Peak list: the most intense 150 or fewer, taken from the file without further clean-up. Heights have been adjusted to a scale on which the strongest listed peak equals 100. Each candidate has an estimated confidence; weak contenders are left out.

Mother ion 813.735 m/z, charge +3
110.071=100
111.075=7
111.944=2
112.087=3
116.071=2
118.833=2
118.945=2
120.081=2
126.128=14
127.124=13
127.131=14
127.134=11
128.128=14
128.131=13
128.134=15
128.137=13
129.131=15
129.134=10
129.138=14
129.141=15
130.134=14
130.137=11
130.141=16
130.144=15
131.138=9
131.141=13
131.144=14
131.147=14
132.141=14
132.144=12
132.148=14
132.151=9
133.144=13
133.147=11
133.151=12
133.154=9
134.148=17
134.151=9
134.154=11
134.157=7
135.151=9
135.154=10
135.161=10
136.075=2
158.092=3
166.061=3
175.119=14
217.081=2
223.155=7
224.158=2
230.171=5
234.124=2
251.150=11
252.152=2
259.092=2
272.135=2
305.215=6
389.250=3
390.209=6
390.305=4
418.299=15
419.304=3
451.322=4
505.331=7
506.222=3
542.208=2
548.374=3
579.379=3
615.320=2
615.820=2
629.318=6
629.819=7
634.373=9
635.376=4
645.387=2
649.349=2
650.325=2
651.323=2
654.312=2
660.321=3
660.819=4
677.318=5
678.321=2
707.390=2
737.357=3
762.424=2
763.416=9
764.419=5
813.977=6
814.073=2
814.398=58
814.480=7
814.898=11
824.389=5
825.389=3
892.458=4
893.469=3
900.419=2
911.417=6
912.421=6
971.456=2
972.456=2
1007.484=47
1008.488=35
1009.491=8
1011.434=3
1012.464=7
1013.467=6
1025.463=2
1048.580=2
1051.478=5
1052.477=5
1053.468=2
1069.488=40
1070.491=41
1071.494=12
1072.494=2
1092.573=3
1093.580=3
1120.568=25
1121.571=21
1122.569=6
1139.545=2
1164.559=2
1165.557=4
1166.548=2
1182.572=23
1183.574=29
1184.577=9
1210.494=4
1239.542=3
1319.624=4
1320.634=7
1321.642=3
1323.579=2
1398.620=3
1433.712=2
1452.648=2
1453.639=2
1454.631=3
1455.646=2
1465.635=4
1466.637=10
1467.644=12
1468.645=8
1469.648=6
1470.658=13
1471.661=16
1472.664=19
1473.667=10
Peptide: [TMTpro]-ISEEEDLHLGTSFSAETNR
Est. probability: 0.99
Mods: a TMTpro tag on the N-terminus
Calculated monoisotopic mass: 2438.1886 Da
Matched intensity: 78%
Bond coverage: 15 of 18
Protein: Splicing factor C9orf78 (C9orf78, Q9NZ63)
Order not fixed by the main ion series: S14-E16, T17-N18
Fragment matches: 175.119 y1, 390.209 y3, 677.318 y6, 824.389 y7, 911.417 y8, 1012.464 y9, 1069.488 y10, 1182.572 y11, 1319.624 y12, 660.321 y12++, 418.299 b1, 505.331 b2, 634.373 b3, 763.416 b4, 892.458 b5, 1007.484 b6, 1120.568 b7, 629.318 b8++, 158.092 y1-NH3, 272.135 y2-NH3, 1051.478 y10-H2O, 1164.559 y11-H2O, 1165.557 y11-NH3, 651.323 y12-H2O++, 390.305 a1, 1092.573 a7, 217.081 int(SE), 223.155 int(LH-CO), 251.150 int(LH), 259.092 int(EE), 110.071 imm. H, 112.087 imm. R-NH3, 120.081 imm. F, 305.215 tag ion, 126.128 tag reporter, 127.124 tag reporter, 127.131 tag reporter, 127.134 tag reporter, 128.128 tag reporter, 128.131 tag reporter, 128.134 tag reporter, 128.137 tag reporter, 129.131 tag reporter, 129.134 tag reporter, 129.138 tag reporter, 129.141 tag reporter, 130.134 tag reporter, 130.137 tag reporter, 130.141 tag reporter, 130.144 tag reporter, 131.138 tag reporter, 131.141 tag reporter, 131.144 tag reporter, 131.147 tag reporter, 132.141 tag reporter, 132.144 tag reporter, 132.148 tag reporter, 132.151 tag reporter, 133.144 tag reporter, 133.147 tag reporter, 133.151 tag reporter, 133.154 tag reporter, 134.148 tag reporter, 134.151 tag reporter, 134.154 tag reporter, 134.157 tag reporter, 135.151 tag reporter, 135.154 tag reporter, 135.161 tag reporter, 111.075 imm. H M+1, 224.158 int(LH-CO) M+1, 252.152 int(LH) M+1, 419.304 b1 M+1, 629.819 b8++ M+1, 635.376 b3 M+1, 660.819 y12++ M+1, 678.321 y6 M+1, 764.419 b4 M+1, 825.389 y7 M+1, 893.469 b5 M+1, 912.421 y8 M+1, 1008.488 b6 M+1, 1009.491 b6 M+2, 1013.467 y9 M+1, 1052.477 y10-H2O M+1, 1070.491 y10 M+1, 1071.494 y10 M+2, 1072.494 y10 M+3, 1093.580 a7 M+1, 1121.571 b7 M+1, 1122.569 b7 M+2, 1183.574 y11 M+1, 1184.577 y11 M+2

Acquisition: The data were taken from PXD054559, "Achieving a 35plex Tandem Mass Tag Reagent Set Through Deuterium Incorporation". Source organism: Homo sapiens. Sample conditions: material: cells. Digest: trypsin. Peptide fragmentation: HCD.